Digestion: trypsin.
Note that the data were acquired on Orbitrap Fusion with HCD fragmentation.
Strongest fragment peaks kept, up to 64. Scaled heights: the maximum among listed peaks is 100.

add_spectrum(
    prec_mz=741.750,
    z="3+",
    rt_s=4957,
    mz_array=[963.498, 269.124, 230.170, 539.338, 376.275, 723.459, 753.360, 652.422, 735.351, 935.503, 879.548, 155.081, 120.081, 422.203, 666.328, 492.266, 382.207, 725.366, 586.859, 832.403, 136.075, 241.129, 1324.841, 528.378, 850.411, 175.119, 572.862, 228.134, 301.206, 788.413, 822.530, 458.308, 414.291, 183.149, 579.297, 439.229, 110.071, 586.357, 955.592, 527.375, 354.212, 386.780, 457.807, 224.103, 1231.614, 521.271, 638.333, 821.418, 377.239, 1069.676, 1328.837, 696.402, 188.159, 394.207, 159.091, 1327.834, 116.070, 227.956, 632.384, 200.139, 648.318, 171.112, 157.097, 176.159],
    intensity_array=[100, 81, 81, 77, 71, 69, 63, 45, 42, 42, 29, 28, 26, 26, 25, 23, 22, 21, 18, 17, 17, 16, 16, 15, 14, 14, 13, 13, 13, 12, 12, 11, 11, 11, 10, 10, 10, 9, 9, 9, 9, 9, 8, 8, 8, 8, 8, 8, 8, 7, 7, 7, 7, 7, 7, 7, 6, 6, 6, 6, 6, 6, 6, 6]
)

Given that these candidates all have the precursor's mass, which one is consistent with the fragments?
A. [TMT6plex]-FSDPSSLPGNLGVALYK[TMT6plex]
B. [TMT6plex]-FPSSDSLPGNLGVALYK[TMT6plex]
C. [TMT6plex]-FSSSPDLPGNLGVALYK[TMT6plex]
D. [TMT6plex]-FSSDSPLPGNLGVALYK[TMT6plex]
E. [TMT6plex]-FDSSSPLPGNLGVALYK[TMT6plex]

The answer is E.

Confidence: high
Peaks accounted for:
120.081	Imm-F
136.075	Imm-Y
155.081	internal PG
157.097	internal GV
171.112	internal LG
200.139	internal NL-CO
228.134	internal NL
230.170	cleaved tag
269.124	internal PGN
376.275	y1
377.239	b1
382.207	internal LPGN
439.229	internal PGNLG
492.266	b2
539.338	y2
579.297	b3
638.333	a4
648.318	b4-H2O
652.422	y3
666.328	b4
723.459	y4
725.366	a5
735.351	b5-H2O
753.360	b5
822.530	y5
832.403	b6-H2O
850.411	b6
879.548	y6
935.503	a7
963.498	b7
1231.614	b10